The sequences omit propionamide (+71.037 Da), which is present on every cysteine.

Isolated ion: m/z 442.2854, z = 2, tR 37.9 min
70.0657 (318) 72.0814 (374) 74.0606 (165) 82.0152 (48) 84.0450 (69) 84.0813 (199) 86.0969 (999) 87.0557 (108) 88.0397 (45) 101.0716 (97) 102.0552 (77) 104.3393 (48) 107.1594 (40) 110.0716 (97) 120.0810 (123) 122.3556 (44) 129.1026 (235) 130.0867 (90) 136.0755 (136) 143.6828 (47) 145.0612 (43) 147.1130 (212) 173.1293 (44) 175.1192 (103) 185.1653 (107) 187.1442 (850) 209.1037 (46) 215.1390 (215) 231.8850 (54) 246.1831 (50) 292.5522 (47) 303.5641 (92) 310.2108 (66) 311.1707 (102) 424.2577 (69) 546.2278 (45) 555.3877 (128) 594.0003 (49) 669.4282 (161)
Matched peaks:
147.11 y1 +K
246.18 y2 +V
555.39 y5 +PVL
669.43 y6 +N
215.14 b2 +TL
129.10 y1-H2O
130.09 y1-NH3
311.17 b3-H2O
74.06 a1
187.14 a2
310.21 int(PVL)
424.26 int(LNPV)
70.07 immonium P
72.08 immonium V
84.08 immonium K-NH3
86.10 immonium L/I
87.06 immonium N
Shortlist:
1. TLNPVLVK - 95%
Calculated mass: 882.5539 Da | Mass error: +2.7 ppm | Intensity explained: 74% | Source protein: Sulfate transporter (SLC26A2, Q9BEG8) | Position in protein: 598-605 | Organism: Bos taurus | Neutral mass: 882.556 Da | Order not shown by the fragments: T1-L2, P4-L6

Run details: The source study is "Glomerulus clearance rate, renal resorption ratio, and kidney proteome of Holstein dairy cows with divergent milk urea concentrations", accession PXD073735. Sample source (organism): Bos taurus. Conditions of this sample: strain: German Holstein; material: kidney cortex and medulla; medium: total mixed ration, 15% crude protein. Protease used: trypsin. Acquisition instrument: Q Exactive HF.